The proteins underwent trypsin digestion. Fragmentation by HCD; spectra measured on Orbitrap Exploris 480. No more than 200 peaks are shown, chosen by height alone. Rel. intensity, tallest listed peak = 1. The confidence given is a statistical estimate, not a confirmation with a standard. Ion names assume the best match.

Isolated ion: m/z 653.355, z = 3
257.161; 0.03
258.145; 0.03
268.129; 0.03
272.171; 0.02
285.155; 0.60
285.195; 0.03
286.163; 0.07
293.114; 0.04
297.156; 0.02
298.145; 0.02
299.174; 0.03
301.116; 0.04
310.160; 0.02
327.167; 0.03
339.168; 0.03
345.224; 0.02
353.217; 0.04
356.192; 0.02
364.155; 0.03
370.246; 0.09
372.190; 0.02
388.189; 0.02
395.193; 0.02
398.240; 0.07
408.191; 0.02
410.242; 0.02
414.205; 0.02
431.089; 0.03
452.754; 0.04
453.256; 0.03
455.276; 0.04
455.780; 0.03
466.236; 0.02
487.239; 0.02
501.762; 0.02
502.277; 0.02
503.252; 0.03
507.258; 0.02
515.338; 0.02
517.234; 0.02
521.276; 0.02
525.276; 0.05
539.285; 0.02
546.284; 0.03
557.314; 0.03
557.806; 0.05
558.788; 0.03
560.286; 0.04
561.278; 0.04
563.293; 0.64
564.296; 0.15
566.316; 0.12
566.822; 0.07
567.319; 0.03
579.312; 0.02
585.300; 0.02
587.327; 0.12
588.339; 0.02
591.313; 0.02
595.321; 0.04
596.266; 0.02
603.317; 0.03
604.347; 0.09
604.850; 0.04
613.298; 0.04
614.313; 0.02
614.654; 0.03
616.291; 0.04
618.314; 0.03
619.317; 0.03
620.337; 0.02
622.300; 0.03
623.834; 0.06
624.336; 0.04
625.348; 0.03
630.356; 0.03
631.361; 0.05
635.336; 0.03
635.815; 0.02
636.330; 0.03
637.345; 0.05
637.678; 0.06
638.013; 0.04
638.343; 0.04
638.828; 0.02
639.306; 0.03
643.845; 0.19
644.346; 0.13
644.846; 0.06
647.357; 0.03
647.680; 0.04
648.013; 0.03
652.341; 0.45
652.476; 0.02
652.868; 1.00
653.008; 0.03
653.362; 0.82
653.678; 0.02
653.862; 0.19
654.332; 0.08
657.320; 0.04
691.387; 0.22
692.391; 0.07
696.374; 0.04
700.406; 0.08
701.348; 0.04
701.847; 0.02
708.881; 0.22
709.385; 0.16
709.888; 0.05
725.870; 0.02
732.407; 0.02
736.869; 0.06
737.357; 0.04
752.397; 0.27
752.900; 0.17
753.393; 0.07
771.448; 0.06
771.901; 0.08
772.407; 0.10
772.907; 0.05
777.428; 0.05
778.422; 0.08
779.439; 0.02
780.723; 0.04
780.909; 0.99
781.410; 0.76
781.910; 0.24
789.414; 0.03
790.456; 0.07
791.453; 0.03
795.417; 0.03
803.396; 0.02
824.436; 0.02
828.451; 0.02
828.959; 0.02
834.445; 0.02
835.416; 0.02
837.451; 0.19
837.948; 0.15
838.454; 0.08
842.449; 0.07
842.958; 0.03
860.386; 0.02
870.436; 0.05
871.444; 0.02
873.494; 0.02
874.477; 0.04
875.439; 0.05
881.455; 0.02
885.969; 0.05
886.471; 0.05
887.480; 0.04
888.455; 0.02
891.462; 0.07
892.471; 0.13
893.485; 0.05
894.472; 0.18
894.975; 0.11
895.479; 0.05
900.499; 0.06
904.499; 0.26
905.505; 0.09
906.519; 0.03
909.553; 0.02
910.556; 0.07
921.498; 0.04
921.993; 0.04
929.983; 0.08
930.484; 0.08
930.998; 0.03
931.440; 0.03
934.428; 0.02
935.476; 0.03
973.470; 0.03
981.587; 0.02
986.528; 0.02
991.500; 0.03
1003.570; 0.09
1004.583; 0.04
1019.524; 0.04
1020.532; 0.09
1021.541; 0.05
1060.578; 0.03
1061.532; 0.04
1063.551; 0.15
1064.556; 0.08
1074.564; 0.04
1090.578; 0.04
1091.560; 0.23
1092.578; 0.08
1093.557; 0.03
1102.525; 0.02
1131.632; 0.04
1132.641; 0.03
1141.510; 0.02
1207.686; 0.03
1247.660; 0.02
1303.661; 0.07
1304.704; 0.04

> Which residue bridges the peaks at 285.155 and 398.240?
The gap equals 113.085 and corresponds to leucine or isoleucine (L/I), which has a residue mass of 113.084.

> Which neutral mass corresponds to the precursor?
Mass (neutral) 1957.043 Da, computed as (m/z − 1.00728) × 3.

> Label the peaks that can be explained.
257.16  a3
258.15  internal LGS
268.13  b3-NH3
285.16  b3
301.12  internal GDQ
356.19  internal ANLG
370.25  a4
372.19  internal NLGS
398.24  b4
452.75  y8^2
453.26  y8^2 iso1
466.24  y4
557.81  y10-NH3^2
563.29  y5
564.30  y5 iso1
566.32  y10^2
566.82  y10^2 iso1
567.32  y10^2 iso2
623.83  y11^2
624.34  y11^2 iso1
647.68  prec-NH3^3
648.01  prec-NH3^3 iso1
691.39  y6
692.39  y6 iso1
708.88  y13^2
709.39  y13^2 iso1
709.89  y13^2 iso2
752.40  y14^2
752.90  y14^2 iso1
771.90  y15-H2O^2
772.41  y15-H2O^2 iso1
772.91  y15-H2O^2 iso2
780.91  y15^2
781.41  y15^2 iso1
781.91  y15^2 iso2
790.46  y7
791.45  y7 iso1
828.45  y16-H2O^2
828.96  y16-H2O^2 iso1
837.45  y16^2
837.95  y16^2 iso1
838.45  y16^2 iso2
892.47  b18^2
894.47  y17^2
894.98  y17^2 iso1
895.48  y17^2 iso2
904.50  y8
905.51  y8 iso1
929.98  y18^2
930.48  y18^2 iso1
1003.57  y9
1131.63  y10
1132.64  y10 iso1
1303.66  y12

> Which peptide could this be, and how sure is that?
1. VANLGSLGDQVNVKPGYAR (confidence 0.99)
Likely also present: NVAQNFDAVVAR [z=2] - y3 345.22, y6 630.36, y7 777.43, b8 860.39, y8 891.46, y9 1019.52